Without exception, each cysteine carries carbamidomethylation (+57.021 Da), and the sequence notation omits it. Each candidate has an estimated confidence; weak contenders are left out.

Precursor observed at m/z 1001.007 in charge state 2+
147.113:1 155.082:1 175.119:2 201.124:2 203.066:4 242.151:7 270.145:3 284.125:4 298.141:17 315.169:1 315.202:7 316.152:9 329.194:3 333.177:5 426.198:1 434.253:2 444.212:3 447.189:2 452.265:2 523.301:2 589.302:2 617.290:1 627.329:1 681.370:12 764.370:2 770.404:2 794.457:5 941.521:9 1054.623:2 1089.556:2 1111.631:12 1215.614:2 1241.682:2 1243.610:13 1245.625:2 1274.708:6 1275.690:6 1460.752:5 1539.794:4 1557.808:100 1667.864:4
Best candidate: DSLQPGEYGLFLGTAHPAK 0.99
Chemical formula: C91H137N23O28; Monoisotopic mass: 2000.0003 Da; Bond coverage: 14 of 18; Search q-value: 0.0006; Source protein: Threonine synthase (thrC, A0A7H8UA91); Residues: 363-381; Species: Enterobacter cloacae; Precursor neutral mass: 1999.999 Da; Residues the ladder does not order: D1-S2, G6-E7, G13-T14, P17-A18
Labelled peaks: 147.113 -> y1, 155.082 -> PG internal, 201.124 -> y2-NH3, 203.066 -> b2, 242.151 -> LQ internal, 284.125 -> PGE internal, 298.141 -> b3-H2O, 315.202 -> y3, 316.152 -> b3, 426.198 -> b4-H2O, 434.253 -> y4-H2O, 444.212 -> b4, 447.189 -> PGEY internal, 452.265 -> y4, 523.301 -> y5, 681.370 -> y7, 770.404 -> y15-H2O²⁺, 794.457 -> y8, 941.521 -> y9, 1054.623 -> y10, 1111.631 -> y11, 1274.708 -> y12, 1460.752 -> y14, 1539.794 -> y15-H2O, 1557.808 -> y15, 1667.864 -> y16-H2O

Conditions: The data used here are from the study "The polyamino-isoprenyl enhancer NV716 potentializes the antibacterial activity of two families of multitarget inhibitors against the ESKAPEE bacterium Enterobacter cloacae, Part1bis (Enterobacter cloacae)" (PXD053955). Species of origin: Enterobacter cloacae. Experimental condition: strain: ATCC 23355; material: cell lysate; extract: streptavidin enrichment of click-labelled proteins. The enzyme used for digestion was trypsin. The data come from Q Exactive Plus. Peaks come from MaxQuant's processed lists, in which most multiply charged fragments are given as 1+.